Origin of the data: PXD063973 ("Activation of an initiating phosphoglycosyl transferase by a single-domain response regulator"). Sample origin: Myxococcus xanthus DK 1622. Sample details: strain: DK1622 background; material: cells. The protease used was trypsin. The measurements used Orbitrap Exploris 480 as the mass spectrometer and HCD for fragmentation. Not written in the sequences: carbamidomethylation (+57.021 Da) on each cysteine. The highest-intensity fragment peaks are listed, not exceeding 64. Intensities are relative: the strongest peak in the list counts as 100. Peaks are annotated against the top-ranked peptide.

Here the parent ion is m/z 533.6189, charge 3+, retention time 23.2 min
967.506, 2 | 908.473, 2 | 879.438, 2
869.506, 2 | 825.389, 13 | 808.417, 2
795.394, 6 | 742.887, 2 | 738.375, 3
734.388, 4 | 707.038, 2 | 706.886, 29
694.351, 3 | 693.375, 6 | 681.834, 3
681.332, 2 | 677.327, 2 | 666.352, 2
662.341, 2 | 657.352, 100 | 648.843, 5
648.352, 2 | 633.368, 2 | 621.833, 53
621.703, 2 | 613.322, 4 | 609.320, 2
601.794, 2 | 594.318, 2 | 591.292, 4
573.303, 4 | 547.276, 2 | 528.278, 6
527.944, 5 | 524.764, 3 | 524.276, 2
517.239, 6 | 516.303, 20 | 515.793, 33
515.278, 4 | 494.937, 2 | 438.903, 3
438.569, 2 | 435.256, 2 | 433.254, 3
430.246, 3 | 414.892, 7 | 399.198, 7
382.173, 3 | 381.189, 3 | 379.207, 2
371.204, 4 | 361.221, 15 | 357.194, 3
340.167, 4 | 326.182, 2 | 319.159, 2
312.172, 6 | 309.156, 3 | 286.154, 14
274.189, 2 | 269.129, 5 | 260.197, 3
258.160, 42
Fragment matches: 633.37 (y5), 515.79 (y9^2), 573.30 (y10^2), 621.83 (y11^2), 414.89 (y11^3), 657.35 (y12^2), 438.57 (y12^3), 706.89 (y13^2), 286.15 (b2), 357.19 (b3), 662.34 (b12^2), 869.51 (y7-NH3), 435.26 (y7-NH3^2), 613.32 (y11-NH3^2), 648.35 (y12-H2O^2), 648.84 (y12-NH3^2), 258.16 (a2), 527.94 (precursor-NH3^3), 528.28 (precursor-NH3^3 iso1)
Peptide: WVAPDGSPRPFITR
Estimated probability: 99%
Modifications: none
Chemical formula: C74H111N21O19
Cleavages seen: 7 of 13
From protein: Iron-sulfur cluster-binding protein, Rieske family (MXAN_6489, Q1CYB2)